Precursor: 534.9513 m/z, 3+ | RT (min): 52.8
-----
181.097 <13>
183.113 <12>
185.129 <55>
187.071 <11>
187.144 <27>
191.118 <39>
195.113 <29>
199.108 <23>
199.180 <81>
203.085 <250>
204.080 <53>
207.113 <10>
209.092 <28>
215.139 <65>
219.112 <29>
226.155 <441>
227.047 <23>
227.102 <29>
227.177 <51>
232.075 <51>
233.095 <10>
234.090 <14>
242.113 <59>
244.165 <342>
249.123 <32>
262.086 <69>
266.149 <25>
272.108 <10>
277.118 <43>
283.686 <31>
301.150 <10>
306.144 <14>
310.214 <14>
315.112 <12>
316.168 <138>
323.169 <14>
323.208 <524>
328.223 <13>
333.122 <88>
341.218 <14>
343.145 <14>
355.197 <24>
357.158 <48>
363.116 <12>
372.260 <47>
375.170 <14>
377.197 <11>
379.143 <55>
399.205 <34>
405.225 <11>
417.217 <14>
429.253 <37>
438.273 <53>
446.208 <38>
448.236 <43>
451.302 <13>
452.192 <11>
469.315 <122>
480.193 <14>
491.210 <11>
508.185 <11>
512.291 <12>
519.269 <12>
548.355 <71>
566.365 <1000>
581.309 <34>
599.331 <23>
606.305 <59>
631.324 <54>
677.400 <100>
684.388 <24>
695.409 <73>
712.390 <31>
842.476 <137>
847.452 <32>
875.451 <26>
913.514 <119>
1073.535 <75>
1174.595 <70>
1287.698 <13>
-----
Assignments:
m/z 244.17: y2
m/z 372.26: y3
m/z 469.32: y4
m/z 566.37: y5
m/z 283.69: y5^2
m/z 695.41: y6
m/z 842.48: y7
m/z 913.51: y8
m/z 1073.54: y9
m/z 1174.60: y10
m/z 203.09: b2
m/z 316.17: b3
m/z 429.25: b4
m/z 226.16: y2-H2O
m/z 451.30: y4-H2O
m/z 677.40: y6-H2O
m/z 512.29: b5-H2O
m/z 185.13: internal AI
m/z 187.14: internal LT-CO
m/z 191.12: internal AF-CO
m/z 195.11: internal PP
m/z 199.11: internal EP-CO
m/z 199.18: internal IL-CO
m/z 204.08: internal C(+57.02)A-CO
m/z 209.09: internal EP-H2O
m/z 215.14: internal LT
m/z 219.11: internal AF
m/z 227.10: internal EP
m/z 227.18: internal IL
m/z 232.08: internal C(+57.02)A
m/z 234.09: internal TC(+57.02)-CO
m/z 249.12: internal FE-CO
m/z 262.09: internal TC(+57.02)
m/z 277.12: internal FE
m/z 310.21: internal ILT-H2O
m/z 315.11: internal TC(+57.02)A-H2O
m/z 323.21: internal PPK
m/z 328.22: internal ILT
m/z 333.12: internal TC(+57.02)A
m/z 357.16: internal LTC(+57.02)-H2O
m/z 375.17: internal LTC(+57.02)
m/z 379.14: internal C(+57.02)AF
m/z 446.21: internal LTC(+57.02)A
m/z 480.19: internal TC(+57.02)AF
m/z 508.19: internal C(+57.02)AFE
Best hit: MAILTC(+57.02)AFEPPKPK
How sure: 99%
PTMs: carbamidomethylation on C6 | Precursor mass error: +0.7 ppm | Backbone bonds with an ion: 11 of 13 | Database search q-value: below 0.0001 | Protein match: T-complex protein 1 subunit epsilon (LMXM_31_1000, E9B2M5) | Organism: Leishmania mexicana | Precursor neutral mass: 1601.832 Da | Order not shown by the fragments: M1-A2, P13-K14

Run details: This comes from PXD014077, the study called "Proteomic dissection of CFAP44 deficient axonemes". Material from Leishmania mexicana MHOM/GT/2001/U1103 was analysed. Experimental condition: strain: MHOM/GT/2001/U1103 Cas9 T7; material: flagellar skeletons (axonemes) of promastigotes; genotype: parental (Cas9 T7); extract: detergent- and salt-insoluble flagellar skeleton fraction. Digestion: trypsin. Instrument = Q Exactive; fragmentation = HCD.